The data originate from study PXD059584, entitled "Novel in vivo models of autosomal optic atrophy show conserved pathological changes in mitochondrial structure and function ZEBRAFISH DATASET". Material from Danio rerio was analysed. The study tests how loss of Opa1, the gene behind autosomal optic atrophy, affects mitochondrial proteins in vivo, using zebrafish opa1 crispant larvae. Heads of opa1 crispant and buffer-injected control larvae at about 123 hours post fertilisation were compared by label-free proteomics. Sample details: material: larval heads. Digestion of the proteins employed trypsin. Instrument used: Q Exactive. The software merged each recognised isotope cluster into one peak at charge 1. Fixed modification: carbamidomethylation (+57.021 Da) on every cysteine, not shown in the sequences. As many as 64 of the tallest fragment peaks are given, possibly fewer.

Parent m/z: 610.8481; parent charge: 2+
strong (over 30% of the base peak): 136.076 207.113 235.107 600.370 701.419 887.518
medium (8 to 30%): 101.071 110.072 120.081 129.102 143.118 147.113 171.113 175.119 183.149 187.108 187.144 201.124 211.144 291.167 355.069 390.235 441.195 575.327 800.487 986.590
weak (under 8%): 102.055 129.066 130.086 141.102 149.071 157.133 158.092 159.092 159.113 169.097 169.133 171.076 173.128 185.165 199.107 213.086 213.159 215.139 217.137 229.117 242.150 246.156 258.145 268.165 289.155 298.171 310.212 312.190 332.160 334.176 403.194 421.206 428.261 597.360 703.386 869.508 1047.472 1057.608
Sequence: YAVSVTPLVGSK
Conf.: almost certain
PTMs: none; Elemental formula: C56H93N13O17; Precursor error: +0.3 ppm; Intensity explained: 76%; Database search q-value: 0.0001; Protein match: Collagen alpha-1(VII) chain isoform X1 (col7a1, A0AC58JVF0); Residues: 655-666; Protein's organism: Danio rerio; Residues whose order the peaks leave open: Y1-A2, P7-L8, G10-S11
Assignments: y1-H2O = 129.102; y1-NH3 = 130.086; imm Y = 136.076; int AV-CO = 143.118; y1 = 147.113; int VS-CO = 159.113; int VS-H2O = 169.097; int AV = 171.113; int VT-CO = 173.128; int PL-CO = 183.149; int LV-CO = 185.165; int VS = 187.108; int TP = 199.107; int VT = 201.124; a2 = 207.113; int PL = 211.144; int LV = 213.159; b2 = 235.107; int AVS = 258.145; y3 = 291.167; int PLV = 310.212; int TPL = 312.190; b3 = 334.176; y4 = 390.235; b4-H2O = 403.194; b4 = 421.206; y6 = 600.370; y7 = 701.419; y8 = 800.487; y9-H2O = 869.508; y9 = 887.518; y10 = 986.590